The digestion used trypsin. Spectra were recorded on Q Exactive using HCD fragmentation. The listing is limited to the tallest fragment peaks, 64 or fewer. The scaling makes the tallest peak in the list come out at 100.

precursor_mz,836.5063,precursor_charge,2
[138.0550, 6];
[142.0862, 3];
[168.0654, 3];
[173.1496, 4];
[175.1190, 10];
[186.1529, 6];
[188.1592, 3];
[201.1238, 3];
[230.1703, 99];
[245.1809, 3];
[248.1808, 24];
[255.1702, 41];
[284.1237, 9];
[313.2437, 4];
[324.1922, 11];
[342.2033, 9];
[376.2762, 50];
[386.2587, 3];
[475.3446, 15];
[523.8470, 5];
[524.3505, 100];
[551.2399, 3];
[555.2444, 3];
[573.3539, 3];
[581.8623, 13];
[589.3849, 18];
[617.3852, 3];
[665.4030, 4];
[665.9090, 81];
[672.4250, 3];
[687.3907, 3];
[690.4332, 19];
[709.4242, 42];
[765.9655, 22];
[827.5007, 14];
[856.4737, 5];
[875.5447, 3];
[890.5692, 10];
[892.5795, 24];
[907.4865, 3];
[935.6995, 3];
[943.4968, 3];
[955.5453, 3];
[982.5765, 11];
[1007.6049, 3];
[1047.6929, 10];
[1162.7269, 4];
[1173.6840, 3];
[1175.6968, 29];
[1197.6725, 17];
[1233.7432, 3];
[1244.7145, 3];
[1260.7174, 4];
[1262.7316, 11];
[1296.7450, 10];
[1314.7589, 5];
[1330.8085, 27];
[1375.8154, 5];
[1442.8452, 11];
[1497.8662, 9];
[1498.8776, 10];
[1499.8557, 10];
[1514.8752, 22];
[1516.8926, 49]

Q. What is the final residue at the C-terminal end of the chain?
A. Lysine [K].

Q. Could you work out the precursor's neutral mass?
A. Result 1670.998 Da; calc: (m/z − 1.00728) × 2.

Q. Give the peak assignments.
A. 376.2762 (y1 +K(+229.16)); 475.3446 (y2 +V); 589.3849 (y3 +N); 690.4332 (y4 +T); 1047.6929 (y5 +K(+229.16)); 524.3505 (y5^2); 1162.7269 (y6 +D); 581.8623 (y6^2); 617.3852 (y7^2 +A); 1330.8085 (y8 +P); 665.9090 (y8^2); 709.4242 (y9^2 +S); 765.9655 (y10^2 +L); 142.0862 (b1 +(+42.01)-V); 255.1702 (b2 +L); 342.2033 (b3 +S); 982.5765 (b7); 1197.6725 (b9 +TN); 1296.7450 (b10 +V); 672.4250 (y4-H2O); 573.3539 (y6-NH3^2); 324.1922 (b3-H2O); 827.5007 (p-H2O^2); 201.1238 (int. LS); 284.1237 (int. PAD); 856.4737 (int. PADK(+229.16)TN); 230.1703 (intact tag)

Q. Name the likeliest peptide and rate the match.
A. (+42.01)-VLSPADK(+229.16)TNVK(+229.16) (high)

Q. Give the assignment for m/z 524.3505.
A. The ion y5^2 gives the peak at m/z 524.3505; it corresponds to the last 5 residues (KTNVK), charge 2+.

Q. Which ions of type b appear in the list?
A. b1, b2, b3, b7, b9 and b10.

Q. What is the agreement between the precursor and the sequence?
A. The m/z calculates to 836.5059, so the error is +0.5 ppm.